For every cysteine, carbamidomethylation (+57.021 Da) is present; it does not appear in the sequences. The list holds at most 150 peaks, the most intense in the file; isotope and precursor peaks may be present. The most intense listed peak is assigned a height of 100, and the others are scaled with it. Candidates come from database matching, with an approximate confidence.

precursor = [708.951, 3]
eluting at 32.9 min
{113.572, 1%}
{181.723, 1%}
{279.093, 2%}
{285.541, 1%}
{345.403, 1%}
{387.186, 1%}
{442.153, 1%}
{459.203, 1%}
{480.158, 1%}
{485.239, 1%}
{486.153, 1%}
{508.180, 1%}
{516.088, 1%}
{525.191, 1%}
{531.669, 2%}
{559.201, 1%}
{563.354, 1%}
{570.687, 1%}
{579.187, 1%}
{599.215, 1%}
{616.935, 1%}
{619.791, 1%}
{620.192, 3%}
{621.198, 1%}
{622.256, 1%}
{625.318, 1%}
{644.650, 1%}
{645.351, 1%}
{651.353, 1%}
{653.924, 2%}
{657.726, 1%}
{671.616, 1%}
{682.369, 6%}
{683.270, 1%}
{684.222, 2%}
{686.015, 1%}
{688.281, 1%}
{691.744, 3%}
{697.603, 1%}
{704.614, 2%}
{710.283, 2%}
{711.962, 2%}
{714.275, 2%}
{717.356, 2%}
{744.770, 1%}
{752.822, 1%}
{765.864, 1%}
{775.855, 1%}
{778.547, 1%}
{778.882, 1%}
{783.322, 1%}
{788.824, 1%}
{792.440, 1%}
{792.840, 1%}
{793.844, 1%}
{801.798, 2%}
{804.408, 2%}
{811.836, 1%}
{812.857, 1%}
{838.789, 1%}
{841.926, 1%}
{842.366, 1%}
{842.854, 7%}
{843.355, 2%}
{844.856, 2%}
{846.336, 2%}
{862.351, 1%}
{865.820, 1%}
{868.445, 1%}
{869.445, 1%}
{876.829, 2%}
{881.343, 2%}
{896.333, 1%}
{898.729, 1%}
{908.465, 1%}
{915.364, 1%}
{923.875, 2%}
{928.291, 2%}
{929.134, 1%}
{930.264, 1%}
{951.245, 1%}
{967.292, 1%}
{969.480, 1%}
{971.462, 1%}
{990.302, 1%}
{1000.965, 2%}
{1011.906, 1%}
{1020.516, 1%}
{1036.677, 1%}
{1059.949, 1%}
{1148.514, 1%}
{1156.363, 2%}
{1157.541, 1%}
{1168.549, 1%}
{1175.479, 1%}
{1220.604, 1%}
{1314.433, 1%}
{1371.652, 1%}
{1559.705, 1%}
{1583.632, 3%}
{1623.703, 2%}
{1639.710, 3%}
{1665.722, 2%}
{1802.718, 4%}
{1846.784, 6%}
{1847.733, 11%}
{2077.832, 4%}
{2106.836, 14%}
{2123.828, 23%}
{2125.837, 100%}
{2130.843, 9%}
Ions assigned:
y6	682.369
y8 +GE	868.445
y9 +T	969.480
y9++	485.239
y17	1846.784
y17++	923.875
b2 +DY	279.093
b3 +Y	442.153
b10	1156.363
b12 +TG	1314.433
y15-NH3++	783.322
y17-NH3++	915.364
b4-H2O	525.191
y8 isotope	869.445
Best hit: DYYTLSSSGETGELFSSTK with an iron(III) ion in place of three protons (+52.911 Da); the site is not settled
Confidence: toss-up

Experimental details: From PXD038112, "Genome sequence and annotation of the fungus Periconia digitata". Sample source (organism): Periconia digitata. Recorded for this sample: strain: Y3 (CNCM I-4278); material: mycelium. Protease used: trypsin. The mass spectrometer used for acquisition was timsTOF Pro.